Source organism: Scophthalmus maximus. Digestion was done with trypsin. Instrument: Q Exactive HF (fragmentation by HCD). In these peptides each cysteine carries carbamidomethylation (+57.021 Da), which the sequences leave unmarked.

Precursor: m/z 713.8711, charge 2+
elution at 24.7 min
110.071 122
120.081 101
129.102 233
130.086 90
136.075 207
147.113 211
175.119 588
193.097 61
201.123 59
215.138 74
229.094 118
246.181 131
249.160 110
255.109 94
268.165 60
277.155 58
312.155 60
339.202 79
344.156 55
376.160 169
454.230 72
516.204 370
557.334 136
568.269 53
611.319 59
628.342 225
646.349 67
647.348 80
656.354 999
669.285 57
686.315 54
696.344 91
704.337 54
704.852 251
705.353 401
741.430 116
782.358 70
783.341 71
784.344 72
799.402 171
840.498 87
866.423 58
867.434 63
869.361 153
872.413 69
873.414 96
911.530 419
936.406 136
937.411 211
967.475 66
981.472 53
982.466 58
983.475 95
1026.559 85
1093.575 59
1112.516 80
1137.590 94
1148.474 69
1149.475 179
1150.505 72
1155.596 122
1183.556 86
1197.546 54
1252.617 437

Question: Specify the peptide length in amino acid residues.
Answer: 13 residues long.

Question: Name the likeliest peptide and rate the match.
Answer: DREDAVLPAVADR
Reliability: secure
Other contenders: -

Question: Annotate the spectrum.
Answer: 175.119 is y(1), 255.109 is b(2)-NH3, 268.165 is int PAV, 339.202 is int PAVA, 344.156 is y(3)-NH3, 454.230 is int PAVAD, 516.204 is b(4), 611.319 is y(6)-NH3, 628.342 is y(6), 647.348 is y(12)-H2O++, 656.354 is y(12)++, 669.285 is b(6)-NH3, 686.315 is b(6), 705.353 is precursor-NH3++, 741.430 is y(7), 799.402 is b(7), 840.498 is y(8), 911.530 is y(9), 967.475 is b(9), 1026.559 is y(10), 1137.590 is b(11), 1155.596 is y(11), 1252.617 is b(12)

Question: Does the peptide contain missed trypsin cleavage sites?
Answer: The missed-cleavage count is 1, with no cut after R2.

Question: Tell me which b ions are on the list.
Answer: b4, b6, b7, b9, b11 and b12.

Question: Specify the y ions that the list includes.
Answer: y1, y6, y7, y8, y9, y10, y11 and y12.

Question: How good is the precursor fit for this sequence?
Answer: Theoretical m/z 713.8679; mass error +4.5 ppm.